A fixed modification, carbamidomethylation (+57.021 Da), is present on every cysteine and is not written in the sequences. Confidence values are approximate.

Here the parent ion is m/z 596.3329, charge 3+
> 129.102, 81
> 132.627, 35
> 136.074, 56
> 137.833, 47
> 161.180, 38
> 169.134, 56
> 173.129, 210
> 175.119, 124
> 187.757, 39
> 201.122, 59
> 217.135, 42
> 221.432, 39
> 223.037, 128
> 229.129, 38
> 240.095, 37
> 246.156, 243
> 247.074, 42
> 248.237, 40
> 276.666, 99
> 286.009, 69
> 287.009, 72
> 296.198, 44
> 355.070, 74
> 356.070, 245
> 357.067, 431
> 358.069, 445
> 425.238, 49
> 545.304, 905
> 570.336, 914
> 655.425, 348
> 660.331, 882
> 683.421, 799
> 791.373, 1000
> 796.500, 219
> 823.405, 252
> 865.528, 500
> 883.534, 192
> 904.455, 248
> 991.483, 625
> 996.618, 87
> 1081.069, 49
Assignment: RVVSQLLSLMDGLEAR [0.99]
PTMs: none
Elemental formula: C76H135N23O24S
Calculated monoisotopic mass: 1785.9771 Da
Error: -0.1 ppm
Cleavages seen: 9 of 15
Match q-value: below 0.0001
Source protein: AAA family ATPase, CDC48 subfamily protein (cdc48-6, A0A060HU21)
Taxon: Nitrososphaera viennensis
Neutral mass: 1785.977 Da
Residues whose order the peaks leave open: R1-Q5, G12-E14
Annotation: {"y7": 791.373, "b5": 570.336, "y5": 545.304, "y6": 660.331, "b6": 683.421, "y9": 991.483, "b8-H2O": 865.528, "a6": 655.425, "y8": 904.455, "y2": 246.156, "b7": 796.500, "internal LS-CO": 173.129, "b8": 883.534, "y1": 175.119, "b5-H2O++": 276.666, "b9": 996.618, "internal LS": 201.122, "internal MD": 247.074, "y2-NH3": 229.129}

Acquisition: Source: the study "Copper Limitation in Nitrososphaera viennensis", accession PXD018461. Taxonomy: Nitrososphaera viennensis EN76. Experimental condition: strain: EN76; material: cells; treatment: copper limitation (TETA chelator); time: 13 days; extract: TRIzol protein extract. The protease used was trypsin. For these measurements the instrument was Q Exactive Plus. Fragment m/z values are singly charged equivalents where a charge could be assigned, and as recorded otherwise.